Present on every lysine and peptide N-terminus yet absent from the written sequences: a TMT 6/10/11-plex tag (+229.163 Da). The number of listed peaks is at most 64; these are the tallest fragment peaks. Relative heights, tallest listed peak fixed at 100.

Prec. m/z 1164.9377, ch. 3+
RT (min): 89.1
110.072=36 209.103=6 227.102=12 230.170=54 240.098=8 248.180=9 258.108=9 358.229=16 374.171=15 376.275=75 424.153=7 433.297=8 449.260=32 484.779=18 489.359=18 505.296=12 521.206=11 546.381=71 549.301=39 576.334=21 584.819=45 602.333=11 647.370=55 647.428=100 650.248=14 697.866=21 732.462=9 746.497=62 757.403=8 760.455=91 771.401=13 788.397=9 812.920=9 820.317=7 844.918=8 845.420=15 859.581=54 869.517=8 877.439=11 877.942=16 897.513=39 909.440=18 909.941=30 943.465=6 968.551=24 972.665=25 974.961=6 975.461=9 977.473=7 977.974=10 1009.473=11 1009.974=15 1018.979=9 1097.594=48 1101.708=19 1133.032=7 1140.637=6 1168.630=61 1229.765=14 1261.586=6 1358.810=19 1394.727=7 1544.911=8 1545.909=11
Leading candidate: QFAAIHAEAPEFM[Oxidation]EMSVEQEILVTGIK
Certainty: 0.95
Other possibilities: none
PTMs: oxidation on M13
Chemical formula: C151[13C]8H252N34[15N]2O47S2
Matched intensity: 91%
Bond coverage: 24 of 26
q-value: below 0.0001
Observed mass: 3491.791 Da
Fragment ions: y4 = 647.428; b5 = 760.455; y1 = 376.275; y3 = 546.381; y5 = 746.497; b9 = 1168.630; b4 = 647.370; tag ion = 230.170; y6 = 859.581; b8 = 1097.594; b9(2+) = 584.819; b8(2+) = 549.301; b6 = 897.513; imm H = 110.072; b6(2+) = 449.260; b14(2+)+i = 909.941; y7 = 972.665; b7 = 968.551; b11(2+) = 697.866; b3 = 576.334; y8 = 1101.708; y10 = 1358.810; y2 = 489.359; b14(2+) = 909.440; b7(2+) = 484.779; b1 = 358.229; b13(2+)+i = 845.420; internal PEF = 374.171; b16-H2O(2+)+i = 1009.974; y9 = 1229.765; internal PEFM[Oxidation]E = 650.248; b12(2+) = 771.401; internal PE = 227.102; b2 = 505.296; y12+i = 1545.909; internal PEFM[Oxidation] = 521.206; b16-H2O(2+) = 1009.473; b15(2+)+i = 975.461; internal EQ = 258.108; a5 = 732.462; b13(2+) = 844.918; y12 = 1544.911; a6 = 869.517; internal EQ-H2O = 240.098; internal EFM[Oxidation] = 424.153; b11 = 1394.727; a9 = 1140.637; b15(2+) = 974.961; internal HA = 209.103

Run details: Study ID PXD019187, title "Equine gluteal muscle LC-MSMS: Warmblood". The sample is from Equus caballus. Experimental condition: strain: Warmblood; material: gluteus medius muscle; mixed groups: myofibrillar myopathy and control horses in one TMT10 set; extract: RIPA buffer protein extract, tryptic peptides. Peptides were produced with trypsin as the protease. The instrument in this experiment was Q Exactive HF.